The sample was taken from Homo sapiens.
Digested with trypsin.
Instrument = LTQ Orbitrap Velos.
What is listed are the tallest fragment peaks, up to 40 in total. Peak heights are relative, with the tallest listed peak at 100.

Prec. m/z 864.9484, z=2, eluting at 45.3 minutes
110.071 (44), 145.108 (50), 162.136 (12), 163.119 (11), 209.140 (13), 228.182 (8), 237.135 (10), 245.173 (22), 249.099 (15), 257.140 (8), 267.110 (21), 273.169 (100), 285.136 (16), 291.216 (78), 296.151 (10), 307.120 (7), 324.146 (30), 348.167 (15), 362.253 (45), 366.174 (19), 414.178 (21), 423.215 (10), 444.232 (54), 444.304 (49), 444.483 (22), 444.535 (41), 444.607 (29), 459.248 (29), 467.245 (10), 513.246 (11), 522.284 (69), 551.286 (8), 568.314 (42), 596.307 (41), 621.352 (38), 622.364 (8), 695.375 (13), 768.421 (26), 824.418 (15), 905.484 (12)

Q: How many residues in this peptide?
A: It has 11 residues.

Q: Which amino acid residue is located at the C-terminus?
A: It is lysine (K).

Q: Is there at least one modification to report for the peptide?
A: Yes, the peptide carries an iTRAQ 4-plex tag on the N-terminus, carbamidomethylation on C9 and an iTRAQ 4-plex tag on K11.

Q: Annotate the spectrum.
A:
110.071,immonium H
145.108,cleaved tag
209.140,int. HV-CO
237.135,int. HV
245.173,a1
249.099,int. EH-H2O
257.140,int. HF-CO
267.110,int. EH
273.169,b1
285.136,int. HF
291.216,y1
296.151,int. WH-CO
324.146,int. WH
348.167,int. HVE-H2O
362.253,y2
366.174,int. HVE
414.178,int. EHF
423.215,int. WHV
459.248,b2
513.246,int. VEHF
522.284,y3
568.314,a3
596.307,b3
621.352,y4
622.364,y4+i
695.375,b4
768.421,y5
824.418,b5
905.484,y6

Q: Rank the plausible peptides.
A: {"(itraq4)-QWHVEHFVC(cam)AK(itraq4)": 0.99}